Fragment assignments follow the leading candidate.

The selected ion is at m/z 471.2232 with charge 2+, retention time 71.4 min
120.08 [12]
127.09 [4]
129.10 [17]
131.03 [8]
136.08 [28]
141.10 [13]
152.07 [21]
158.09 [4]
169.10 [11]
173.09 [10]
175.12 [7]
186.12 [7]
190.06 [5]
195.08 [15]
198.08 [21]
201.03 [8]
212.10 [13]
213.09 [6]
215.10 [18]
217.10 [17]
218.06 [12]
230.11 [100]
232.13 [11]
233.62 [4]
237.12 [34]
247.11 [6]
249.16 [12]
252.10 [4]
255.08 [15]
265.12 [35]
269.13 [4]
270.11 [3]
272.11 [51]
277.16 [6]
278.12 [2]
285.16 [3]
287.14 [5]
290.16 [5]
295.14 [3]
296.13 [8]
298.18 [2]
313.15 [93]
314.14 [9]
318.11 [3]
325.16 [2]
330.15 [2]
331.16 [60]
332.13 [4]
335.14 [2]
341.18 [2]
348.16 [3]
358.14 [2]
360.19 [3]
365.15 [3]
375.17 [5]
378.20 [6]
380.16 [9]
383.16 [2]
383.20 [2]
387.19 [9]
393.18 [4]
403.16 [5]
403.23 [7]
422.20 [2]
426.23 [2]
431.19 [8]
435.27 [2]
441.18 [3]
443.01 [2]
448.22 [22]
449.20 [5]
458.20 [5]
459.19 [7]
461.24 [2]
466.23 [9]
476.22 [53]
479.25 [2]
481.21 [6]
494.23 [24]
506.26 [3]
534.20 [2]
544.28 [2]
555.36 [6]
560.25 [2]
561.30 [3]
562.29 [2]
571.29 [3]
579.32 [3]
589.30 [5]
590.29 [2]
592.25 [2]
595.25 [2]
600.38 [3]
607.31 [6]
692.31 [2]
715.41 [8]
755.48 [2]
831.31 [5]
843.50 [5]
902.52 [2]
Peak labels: 232.13 -> y_2 +NV, 335.14 -> y_3 +C, 448.22 -> y_4 +I, 230.11 -> b_2 +TQ, 331.16 -> b_3 +T, 494.23 -> b_4 +Y, 607.31 -> b_5 +I, 215.10 -> y_2-17, 318.11 -> y_3-17, 431.19 -> y_4-17, 212.10 -> b_2-18, 213.09 -> b_2-17, 313.15 -> b_3-18, 314.14 -> b_3-17, 476.22 -> b_4-18, 589.30 -> b_5-18, 590.29 -> b_5-17, 692.31 -> b_6-18, 466.23 -> a_4, 579.32 -> a_5, 190.06 -> internal-CN-28, 217.10 -> internal-IC, 218.06 -> internal-CN, 237.12 -> internal-TY-28, 247.11 -> internal-TY-18, 249.16 -> internal-YI-28, 265.12 -> internal-TY, 277.16 -> internal-YI, 360.19 -> internal-TYI-18, 375.17 -> internal-QTY-18, 378.20 -> internal-TYI, 380.16 -> internal-YIC, 393.18 -> internal-QTY, 481.21 -> internal-TYIC, 506.26 -> internal-QTYI, 136.08 -> imm(Y)
Peptide: TQTYICNV
Est. probability: 0.99
Modifications: none
Precursor error: -0.6 ppm
Explained intensity: 62%
Backbone bonds with an ion: 5 of 7
Measured neutral mass: 940.432 Da
Residues whose order the peaks leave open: T1-Q2, N7-V8

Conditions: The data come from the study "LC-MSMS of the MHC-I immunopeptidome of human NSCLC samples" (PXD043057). The biological source of the sample is Homo sapiens. Sample preparation did not include digestion with a protease. Mass spectrometer: orbitrap.